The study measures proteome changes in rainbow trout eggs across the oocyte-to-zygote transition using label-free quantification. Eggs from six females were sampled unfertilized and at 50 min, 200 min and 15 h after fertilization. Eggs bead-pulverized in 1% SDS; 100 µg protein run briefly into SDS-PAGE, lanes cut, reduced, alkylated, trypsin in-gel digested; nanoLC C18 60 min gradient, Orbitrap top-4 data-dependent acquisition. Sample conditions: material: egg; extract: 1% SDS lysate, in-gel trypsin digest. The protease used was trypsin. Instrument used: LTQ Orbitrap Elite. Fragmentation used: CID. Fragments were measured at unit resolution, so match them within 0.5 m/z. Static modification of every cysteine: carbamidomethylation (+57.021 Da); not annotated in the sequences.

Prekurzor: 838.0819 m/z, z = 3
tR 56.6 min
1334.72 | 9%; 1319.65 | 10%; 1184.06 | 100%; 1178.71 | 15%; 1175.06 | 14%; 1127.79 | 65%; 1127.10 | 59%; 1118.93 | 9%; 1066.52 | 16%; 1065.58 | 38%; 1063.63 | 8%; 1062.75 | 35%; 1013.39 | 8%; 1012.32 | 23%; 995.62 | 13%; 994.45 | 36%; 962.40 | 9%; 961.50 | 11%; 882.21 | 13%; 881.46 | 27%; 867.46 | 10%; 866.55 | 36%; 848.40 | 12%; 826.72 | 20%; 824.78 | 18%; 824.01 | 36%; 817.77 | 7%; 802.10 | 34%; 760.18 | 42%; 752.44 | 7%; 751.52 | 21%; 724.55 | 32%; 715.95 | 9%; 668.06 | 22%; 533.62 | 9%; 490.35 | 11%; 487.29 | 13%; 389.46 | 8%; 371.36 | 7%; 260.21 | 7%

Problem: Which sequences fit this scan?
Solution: KINMPLSCYQVLAQDCTTELK 0.99

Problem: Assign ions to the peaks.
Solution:
y2+ 260.21
y3-H2O+ 371.36
y3+ 389.46
b4+ 487.29
y4+ 490.35
y9++ 533.62
b11++ 668.06
b12++ 724.55
y6+ 751.52
y6+ 13C 752.44
b13++ 760.18
b14++ 824.01
y7-H2O+ 848.40
y7+ 866.55
y7+ 13C 867.46
b15++ 881.46
b16++ 961.50
y8+ 994.45
y8+ 13C 995.62
b17++ 1012.32
b18++ 1062.75
y9+ 1065.58
y9+ 13C 1066.52
b19++ 1127.10
y10+ 1178.71
b20++ 1184.06
b11+ 1334.72

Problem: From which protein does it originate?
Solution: Vitellogenin (vtg1, Q92093), residues 1407 to 1427 (other genes whose proteins hold it: 24).

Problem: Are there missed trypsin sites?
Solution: Missed cleavage count: 1; located after K1.

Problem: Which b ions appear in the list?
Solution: b4, b11, b12, b13, b14, b15, b16, b17, b18, b19 and b20.